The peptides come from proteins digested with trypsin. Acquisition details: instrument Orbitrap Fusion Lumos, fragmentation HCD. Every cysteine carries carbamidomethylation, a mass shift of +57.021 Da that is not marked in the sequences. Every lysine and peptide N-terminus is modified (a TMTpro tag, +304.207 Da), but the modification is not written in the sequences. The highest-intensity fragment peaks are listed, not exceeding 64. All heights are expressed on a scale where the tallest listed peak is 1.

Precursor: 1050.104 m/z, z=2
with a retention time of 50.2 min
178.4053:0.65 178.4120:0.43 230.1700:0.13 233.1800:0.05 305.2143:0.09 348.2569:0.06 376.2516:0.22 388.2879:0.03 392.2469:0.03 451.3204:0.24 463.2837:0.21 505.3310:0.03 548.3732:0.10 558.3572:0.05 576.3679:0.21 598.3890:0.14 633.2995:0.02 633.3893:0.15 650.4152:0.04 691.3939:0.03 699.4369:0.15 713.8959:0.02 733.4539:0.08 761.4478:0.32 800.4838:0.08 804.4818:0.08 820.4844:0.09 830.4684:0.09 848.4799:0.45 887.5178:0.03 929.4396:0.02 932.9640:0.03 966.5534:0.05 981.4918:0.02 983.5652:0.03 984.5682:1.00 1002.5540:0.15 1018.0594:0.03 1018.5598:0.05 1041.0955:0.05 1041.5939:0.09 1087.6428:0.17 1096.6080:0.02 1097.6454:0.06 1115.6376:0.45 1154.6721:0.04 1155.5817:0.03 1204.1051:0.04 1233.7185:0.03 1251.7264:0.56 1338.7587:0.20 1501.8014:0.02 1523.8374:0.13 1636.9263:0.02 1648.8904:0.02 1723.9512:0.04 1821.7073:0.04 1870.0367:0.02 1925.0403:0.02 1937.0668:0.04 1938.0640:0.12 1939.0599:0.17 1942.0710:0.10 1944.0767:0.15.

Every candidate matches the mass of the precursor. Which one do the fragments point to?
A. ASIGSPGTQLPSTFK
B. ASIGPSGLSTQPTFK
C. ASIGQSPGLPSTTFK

Selected: C, ASIGQSPGLPSTTFK. The matched b and y ions number 12 for A, 12 for B and 22 for C.

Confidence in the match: almost certain
Peak labels: 305.2143: tag ion; 348.2569: a1; 376.2516: b1; 451.3204: y1; 463.2837: b2; 548.3732: a3; 558.3572: b3-H2O; 576.3679: b3; 598.3890: y2; 633.3893: b4; 699.4369: y3; 733.4539: a5; 761.4478: b5; 800.4838: y4; 820.4844: a6; 830.4684: b6-H2O; 848.4799: b6; 887.5178: y5; 966.5534: y6-H2O; 984.5682: y6; 1002.5540: b8; 1041.0955: parent-H2O++; 1041.5939: parent-NH3++; 1087.6428: a9; 1097.6454: y7; 1115.6376: b9; 1154.6721: y8; 1233.7185: y9-H2O; 1251.7264: y9; 1338.7587: y10; 1523.8374: y12; 1636.9263: y13; 1648.8904: b14; 1723.9512: y14